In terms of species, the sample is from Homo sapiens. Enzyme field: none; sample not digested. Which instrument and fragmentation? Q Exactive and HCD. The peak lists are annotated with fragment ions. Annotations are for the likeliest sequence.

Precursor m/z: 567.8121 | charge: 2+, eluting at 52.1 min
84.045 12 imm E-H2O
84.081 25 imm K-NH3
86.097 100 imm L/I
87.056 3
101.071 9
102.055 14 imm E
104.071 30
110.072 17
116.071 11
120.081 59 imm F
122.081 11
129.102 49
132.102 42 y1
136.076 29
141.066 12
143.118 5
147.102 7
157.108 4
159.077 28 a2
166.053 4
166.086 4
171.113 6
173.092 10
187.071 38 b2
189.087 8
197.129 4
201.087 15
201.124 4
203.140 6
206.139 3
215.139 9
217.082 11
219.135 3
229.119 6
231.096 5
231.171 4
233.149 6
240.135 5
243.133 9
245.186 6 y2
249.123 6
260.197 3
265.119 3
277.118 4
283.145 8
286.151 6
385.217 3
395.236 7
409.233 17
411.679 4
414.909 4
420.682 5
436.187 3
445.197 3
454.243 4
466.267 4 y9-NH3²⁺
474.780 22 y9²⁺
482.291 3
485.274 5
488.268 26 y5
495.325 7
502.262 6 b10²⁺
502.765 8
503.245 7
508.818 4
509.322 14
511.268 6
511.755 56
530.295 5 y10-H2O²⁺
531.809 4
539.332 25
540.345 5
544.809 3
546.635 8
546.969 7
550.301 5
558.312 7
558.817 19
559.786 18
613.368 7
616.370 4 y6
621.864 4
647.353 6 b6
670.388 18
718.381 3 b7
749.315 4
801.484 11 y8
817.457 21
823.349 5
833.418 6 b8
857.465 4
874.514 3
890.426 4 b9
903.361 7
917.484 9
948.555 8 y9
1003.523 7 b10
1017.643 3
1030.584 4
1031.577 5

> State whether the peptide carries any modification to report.
Nope.

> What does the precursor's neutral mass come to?
Using (m/z − 1.00728) × 2, the mass is 1133.610 Da.

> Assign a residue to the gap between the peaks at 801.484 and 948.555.
Delta = 147.071; match: phenylalanine (F) (residue mass 147.068).

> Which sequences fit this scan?
GEFGKKADGLL, probability 99%